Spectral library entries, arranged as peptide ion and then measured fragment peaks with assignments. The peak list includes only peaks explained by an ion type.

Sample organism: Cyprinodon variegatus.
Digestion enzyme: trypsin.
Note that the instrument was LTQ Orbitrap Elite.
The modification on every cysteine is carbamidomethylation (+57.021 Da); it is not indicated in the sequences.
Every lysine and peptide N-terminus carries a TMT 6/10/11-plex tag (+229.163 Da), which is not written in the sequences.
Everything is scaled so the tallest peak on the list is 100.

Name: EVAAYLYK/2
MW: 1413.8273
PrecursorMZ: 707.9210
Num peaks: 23
136.076 15 immonium Y
230.170 100 cleaved tag
242.150 8 int(VAA)
306.145 7 int(AAY)
331.218 43 a1
359.213 79 b1
376.276 31 y1
430.286 25 a2
458.282 45 b2
501.323 9 a3
529.319 61 b3
539.340 35 y2
572.361 15 a4
600.355 74 b4
652.423 24 y3
735.424 16 a5
763.419 49 b5
815.488 16 y4
876.502 22 b6
886.524 13 y5
957.559 12 y6
1056.631 8 y7
1414.835 23 prec
How sure: 99%

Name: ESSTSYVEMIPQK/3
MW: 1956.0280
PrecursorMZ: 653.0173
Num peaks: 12
136.076 27 immonium Y
230.171 100 cleaved tag
376.276 75 y1
504.335 15 y2
601.388 34 y3
703.346 9 b5-H2O
721.359 33 b5
856.426 9 a6
884.417 37 b6
983.487 10 b7
1112.530 17 b8
1435.703 9 b11-H2O
How sure: 99%